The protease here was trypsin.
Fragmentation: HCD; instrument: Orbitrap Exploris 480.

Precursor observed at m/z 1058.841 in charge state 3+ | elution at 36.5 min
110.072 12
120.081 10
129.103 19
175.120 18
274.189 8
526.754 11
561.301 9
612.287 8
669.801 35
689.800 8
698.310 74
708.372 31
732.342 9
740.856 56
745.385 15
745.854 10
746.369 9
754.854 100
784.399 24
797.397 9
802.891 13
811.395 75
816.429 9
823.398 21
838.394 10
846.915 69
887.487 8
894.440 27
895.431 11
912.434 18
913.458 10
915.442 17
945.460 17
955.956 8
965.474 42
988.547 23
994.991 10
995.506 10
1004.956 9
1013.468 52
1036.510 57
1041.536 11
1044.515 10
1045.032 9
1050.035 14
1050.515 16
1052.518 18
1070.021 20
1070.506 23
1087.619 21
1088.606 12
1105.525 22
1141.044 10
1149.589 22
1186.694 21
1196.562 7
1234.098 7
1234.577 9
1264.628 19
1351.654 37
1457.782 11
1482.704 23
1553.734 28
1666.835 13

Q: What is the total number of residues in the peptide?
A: 30 residues.

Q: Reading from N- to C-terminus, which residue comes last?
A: R = arginine.

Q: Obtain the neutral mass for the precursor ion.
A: Neutral mass = 3 × (m/z − 1.00728) = 3173.501 Da.

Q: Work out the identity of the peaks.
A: 110.072 [imm H], 120.081 [imm F], 175.120 [y1], 274.189 [y2], 526.754 [b9²⁺], 561.301 [y5], 612.287 [b11²⁺], 669.801 [b12²⁺], 689.800 [b13-NH3²⁺], 698.310 [b13²⁺], 708.372 [y6], 745.854 [b14-H2O²⁺], 754.854 [b14²⁺], 784.399 [b7], 811.395 [b15²⁺], 823.398 [y7], 838.394 [b16-NH3²⁺], 846.915 [b16²⁺], 894.440 [y8], 912.434 [b17²⁺], 915.442 [b8], 955.956 [b18²⁺], 965.474 [y9], 1004.956 [b19-NH3²⁺], 1013.468 [b19²⁺], 1036.510 [y10], 1105.525 [b21²⁺], 1141.044 [b22²⁺], 1149.589 [y11], 1264.628 [y12], 1351.654 [y13], 1482.704 [y14], 1553.734 [y15]

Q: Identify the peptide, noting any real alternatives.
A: RVVEGQDMHGNDGIIAMSDIAAADFGTEVR
Match confidence: secure, 99%